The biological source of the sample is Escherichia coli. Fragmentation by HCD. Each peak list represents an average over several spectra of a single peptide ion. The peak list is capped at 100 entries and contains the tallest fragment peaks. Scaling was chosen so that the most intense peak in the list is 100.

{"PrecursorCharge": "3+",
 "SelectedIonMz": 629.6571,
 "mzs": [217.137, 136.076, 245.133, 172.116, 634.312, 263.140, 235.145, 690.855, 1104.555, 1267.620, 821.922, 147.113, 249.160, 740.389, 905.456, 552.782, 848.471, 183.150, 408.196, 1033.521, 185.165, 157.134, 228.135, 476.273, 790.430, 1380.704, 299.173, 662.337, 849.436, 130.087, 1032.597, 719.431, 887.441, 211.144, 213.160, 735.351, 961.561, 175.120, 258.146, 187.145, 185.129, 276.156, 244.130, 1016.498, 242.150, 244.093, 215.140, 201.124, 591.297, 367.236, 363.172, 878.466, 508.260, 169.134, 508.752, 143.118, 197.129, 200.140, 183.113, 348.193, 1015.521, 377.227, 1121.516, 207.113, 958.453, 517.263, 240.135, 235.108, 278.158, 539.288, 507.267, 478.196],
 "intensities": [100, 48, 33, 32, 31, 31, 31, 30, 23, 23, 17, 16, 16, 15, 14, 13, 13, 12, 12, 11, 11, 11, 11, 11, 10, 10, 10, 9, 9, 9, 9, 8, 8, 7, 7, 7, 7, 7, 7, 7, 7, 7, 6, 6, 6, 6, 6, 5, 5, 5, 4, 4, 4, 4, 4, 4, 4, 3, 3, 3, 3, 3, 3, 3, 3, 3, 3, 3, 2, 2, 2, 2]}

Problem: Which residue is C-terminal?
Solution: The residue is lysine (K).

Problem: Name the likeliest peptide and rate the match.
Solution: MLYVIYAQDKADSLEK
Posterior probability: 99%

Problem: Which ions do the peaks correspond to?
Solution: 217.137 = a2 | 136.076 = imm Y | 245.133 = b2 | 634.312 = y11 2+ | 263.140 = int YV | 235.145 = int YV-CO | 690.855 = y12 2+ | 1104.555 = y10 | 1267.620 = y11 | 821.922 = y14 2+ | 147.113 = y1 | 740.389 = y13 2+ | 905.456 = y8 | 552.782 = y10 2+ | 408.196 = b3 | 1033.521 = y9 | 185.165 = int VI-CO | 476.273 = y4 | 790.430 = y7 | 1380.704 = y12 | 662.337 = y6 | 130.087 = y1-NH3 | 887.441 = y8-H2O | 213.160 = int VI | 258.146 = y2-H2O | 276.156 = y2 | 244.130 = int DK | 1016.498 = y9-NH3 | 244.093 = int QD | 201.124 = int SL | 591.297 = y5 | 363.172 = int YAQ | 878.466 = y15 2+ | 508.260 = y9-H2O 2+ | 508.752 = y9-NH3 2+ | 200.140 = int KA | 183.113 = int SL-H2O | 348.193 = int IYA | 207.113 = int YA-CO | 517.263 = y9 2+ | 235.108 = int YA | 539.288 = int YVIY | 507.267 = b4 | 478.196 = int YAQD

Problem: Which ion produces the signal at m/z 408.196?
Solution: Peak at m/z 408.196, assigned b3: the first 3 residues (MLY), charge 1+.

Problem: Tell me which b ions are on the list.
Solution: b2, b3 and b4.

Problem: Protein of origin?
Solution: Protein YciI (yciI, P0AB55), residues 1 to 16.